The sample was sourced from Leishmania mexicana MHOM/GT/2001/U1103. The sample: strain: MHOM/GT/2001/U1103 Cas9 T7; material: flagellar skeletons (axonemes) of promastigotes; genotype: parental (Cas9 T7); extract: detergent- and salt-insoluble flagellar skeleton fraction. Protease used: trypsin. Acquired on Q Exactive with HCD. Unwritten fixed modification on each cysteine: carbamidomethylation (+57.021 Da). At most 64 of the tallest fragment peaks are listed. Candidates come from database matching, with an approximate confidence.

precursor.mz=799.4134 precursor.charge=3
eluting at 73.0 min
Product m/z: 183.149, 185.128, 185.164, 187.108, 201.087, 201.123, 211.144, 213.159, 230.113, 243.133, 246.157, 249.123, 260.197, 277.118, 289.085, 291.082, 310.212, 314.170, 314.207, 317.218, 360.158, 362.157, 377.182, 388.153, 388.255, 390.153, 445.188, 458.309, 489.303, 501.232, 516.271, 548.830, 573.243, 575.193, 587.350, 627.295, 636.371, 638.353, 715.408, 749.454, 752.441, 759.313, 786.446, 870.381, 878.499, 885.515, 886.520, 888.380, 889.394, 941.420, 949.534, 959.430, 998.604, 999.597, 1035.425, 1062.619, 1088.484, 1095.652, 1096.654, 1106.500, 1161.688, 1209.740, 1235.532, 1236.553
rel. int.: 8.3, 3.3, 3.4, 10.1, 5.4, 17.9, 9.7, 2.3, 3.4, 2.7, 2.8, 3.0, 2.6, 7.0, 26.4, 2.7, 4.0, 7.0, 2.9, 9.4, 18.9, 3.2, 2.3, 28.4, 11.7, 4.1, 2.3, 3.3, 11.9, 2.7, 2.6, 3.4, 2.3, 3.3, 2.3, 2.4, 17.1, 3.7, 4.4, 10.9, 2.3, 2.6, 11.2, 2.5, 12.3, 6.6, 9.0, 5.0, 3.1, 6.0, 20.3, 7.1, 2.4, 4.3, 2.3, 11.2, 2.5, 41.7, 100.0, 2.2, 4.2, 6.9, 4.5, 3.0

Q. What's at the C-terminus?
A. Lysine, i.e. K.

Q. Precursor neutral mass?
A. 2395.218 Da, from (m/z − 1.00728) × 3.

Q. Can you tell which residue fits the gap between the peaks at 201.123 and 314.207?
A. The match is leucine or isoleucine (L/I): gap 113.084, residue mass 113.084.

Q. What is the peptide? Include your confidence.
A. TVLSDEQDAFEVIAELFTAGLK
Estimated confidence: 99%
Runners-up: n/a

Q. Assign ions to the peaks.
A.
  260.197 y2
  317.218 y3
  388.255 y4
  489.303 y5
  636.371 y6
  749.454 y7
  878.499 y8
  949.534 y9
  1062.619 y10
  1161.688 y11
  201.123 b2
  314.207 b3
  516.271 b5
  959.430 b9
  1106.500 b10
  1235.532 b11
  627.295 b6-H2O
  870.381 b8-H2O
  941.420 b9-H2O
  1088.484 b10-H2O
  230.113 internal TAG
  314.170 internal IAE
  377.182 internal FTAG